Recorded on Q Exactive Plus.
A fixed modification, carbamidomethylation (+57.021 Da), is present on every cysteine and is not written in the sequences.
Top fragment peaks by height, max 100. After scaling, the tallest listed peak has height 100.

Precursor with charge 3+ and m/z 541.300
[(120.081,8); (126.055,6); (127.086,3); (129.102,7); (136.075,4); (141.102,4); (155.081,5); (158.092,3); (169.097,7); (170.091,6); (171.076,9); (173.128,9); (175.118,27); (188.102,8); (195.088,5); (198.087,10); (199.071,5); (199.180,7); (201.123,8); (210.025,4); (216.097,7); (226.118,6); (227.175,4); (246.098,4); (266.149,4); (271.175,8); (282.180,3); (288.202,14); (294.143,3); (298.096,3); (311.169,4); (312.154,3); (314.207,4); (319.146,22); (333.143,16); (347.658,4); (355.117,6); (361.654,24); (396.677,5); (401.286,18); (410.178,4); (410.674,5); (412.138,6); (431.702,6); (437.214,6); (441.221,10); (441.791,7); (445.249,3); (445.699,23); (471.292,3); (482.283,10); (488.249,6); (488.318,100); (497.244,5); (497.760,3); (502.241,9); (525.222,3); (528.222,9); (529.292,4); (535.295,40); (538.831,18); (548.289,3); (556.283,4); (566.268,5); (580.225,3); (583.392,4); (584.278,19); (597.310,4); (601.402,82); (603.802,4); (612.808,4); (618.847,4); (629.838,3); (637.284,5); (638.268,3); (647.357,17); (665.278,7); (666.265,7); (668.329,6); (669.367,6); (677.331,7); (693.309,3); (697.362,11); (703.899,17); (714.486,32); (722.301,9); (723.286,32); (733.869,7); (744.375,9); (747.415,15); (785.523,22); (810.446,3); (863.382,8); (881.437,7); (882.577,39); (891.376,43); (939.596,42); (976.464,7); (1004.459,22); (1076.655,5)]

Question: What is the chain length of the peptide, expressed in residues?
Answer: 15 residues in total.

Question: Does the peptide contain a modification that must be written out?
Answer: No modifications to list.

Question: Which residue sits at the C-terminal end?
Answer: Residue: arginine (R).

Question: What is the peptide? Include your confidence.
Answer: QSLGCHGPALLSLLR
Probability correct: 0.99

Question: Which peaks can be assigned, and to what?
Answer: [(127.086, "internal-GP-CO"), (141.102, "internal-PA-CO"), (155.081, "internal-GP"), (158.092, "y1-NH3"), (169.097, "internal-PA"), (173.128, "internal-SL-CO"), (175.118, "y1"), (188.102, "a2"), (195.088, "internal-HG"), (198.087, "b2-H2O"), (199.071, "b2-NH3"), (199.180, "internal-LL-CO"), (201.123, "internal-SL"), (216.097, "b2"), (226.118, "internal-GPA"), (227.175, "internal-LL"), (271.175, "y2-NH3"), (282.180, "internal-PAL"), (288.202, "y2"), (298.096, "internal-CH"), (311.169, "b3-H2O"), (312.154, "b3-NH3"), (314.207, "internal-LLS"), (333.143, "b6-H2O 2+"), (355.117, "internal-GCH"), (361.654, "b7-H2O 2+"), (401.286, "y3"), (410.178, "b8-H2O 2+"), (410.674, "b8-NH3 2+"), (412.138, "internal-GCHG"), (441.791, "y8 2+"), (445.699, "b9-H2O 2+"), (471.292, "y4-NH3"), (488.318, "y4"), (502.241, "b10-H2O 2+"), (528.222, "b5-H2O"), (535.295, "precursor-H2O 3+"), (538.831, "y10 2+"), (583.392, "y5-H2O"), (601.402, "y5"), (618.847, "y11 2+"), (647.357, "y12 2+"), (665.278, "b6-H2O"), (666.265, "b6-NH3"), (703.899, "y13 2+"), (714.486, "y6"), (722.301, "b7-H2O"), (723.286, "b7-NH3"), (747.415, "y14 2+"), (785.523, "y7"), (882.577, "y8"), (891.376, "b9-NH3"), (939.596, "y9"), (1004.459, "b10-NH3"), (1076.655, "y10")]

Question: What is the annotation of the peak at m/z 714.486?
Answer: The ion y6 accounts for m/z 714.486: the last 6 residues (LLSLLR), charge 1+.

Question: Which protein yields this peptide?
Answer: Tetratricopeptide repeat protein 14 (Ttc14, Q9CSP9), residues 8 to 22.

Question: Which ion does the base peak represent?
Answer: m/z 488.318 is assigned as y4, that is, the last 4 residues (SLLR), charge 1+.

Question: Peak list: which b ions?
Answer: b2.